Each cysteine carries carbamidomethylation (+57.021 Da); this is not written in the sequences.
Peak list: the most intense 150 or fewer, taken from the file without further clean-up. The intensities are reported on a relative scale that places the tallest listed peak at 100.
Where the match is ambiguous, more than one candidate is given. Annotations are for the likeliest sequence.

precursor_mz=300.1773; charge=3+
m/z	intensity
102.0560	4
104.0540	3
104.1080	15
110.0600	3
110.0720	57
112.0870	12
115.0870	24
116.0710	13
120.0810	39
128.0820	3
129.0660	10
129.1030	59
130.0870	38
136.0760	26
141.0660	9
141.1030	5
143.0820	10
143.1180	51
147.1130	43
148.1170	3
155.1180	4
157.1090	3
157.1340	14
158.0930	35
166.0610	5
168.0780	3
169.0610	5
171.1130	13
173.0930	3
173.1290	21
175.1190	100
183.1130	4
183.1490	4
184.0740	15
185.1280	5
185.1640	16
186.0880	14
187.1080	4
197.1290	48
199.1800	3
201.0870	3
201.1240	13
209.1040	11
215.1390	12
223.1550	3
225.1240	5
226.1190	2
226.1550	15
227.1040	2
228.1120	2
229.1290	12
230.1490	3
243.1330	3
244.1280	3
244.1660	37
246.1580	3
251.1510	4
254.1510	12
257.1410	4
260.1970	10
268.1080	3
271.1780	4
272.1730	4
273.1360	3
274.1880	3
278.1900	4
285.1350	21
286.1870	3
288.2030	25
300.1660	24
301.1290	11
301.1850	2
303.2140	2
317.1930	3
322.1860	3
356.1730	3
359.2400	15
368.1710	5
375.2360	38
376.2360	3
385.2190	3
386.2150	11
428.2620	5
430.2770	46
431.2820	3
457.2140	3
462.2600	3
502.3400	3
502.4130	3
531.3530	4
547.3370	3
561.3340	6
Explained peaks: 175.1190 = y1+, 288.2030 = y2+, 375.2360 = y3+, 462.2600 = y4+, 561.3340 = y5+, 201.1240 = b2+, 157.1090 = y1-H2O+, 158.0930 = y1-NH3+, 271.1780 = y2-NH3+, 183.1130 = b2-H2O+, 173.1290 = a2+, 110.0720 = imm H, 112.0870 = imm R-NH3, 376.2360 = y3+ isotope
Best candidate: SLHVSSLR (90%)
Mods: none
Chemical formula: C38H67N13O12
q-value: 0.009
Observed mass: 897.510 Da
Residues the ladder does not order: S1-L2

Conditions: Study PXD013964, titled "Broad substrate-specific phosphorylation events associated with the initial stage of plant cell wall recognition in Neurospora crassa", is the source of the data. Organism of origin: Neurospora crassa. Sample conditions: strain: FGSC 2489; genotype: wild type; medium: Vogel's salts, pre-grown on 2% sucrose; treatment: D-galacturonic acid + L-rhamnose; dose: 1 mM each; time: 2 minute. The sample was digested using trypsin. MS instrument: Q Exactive.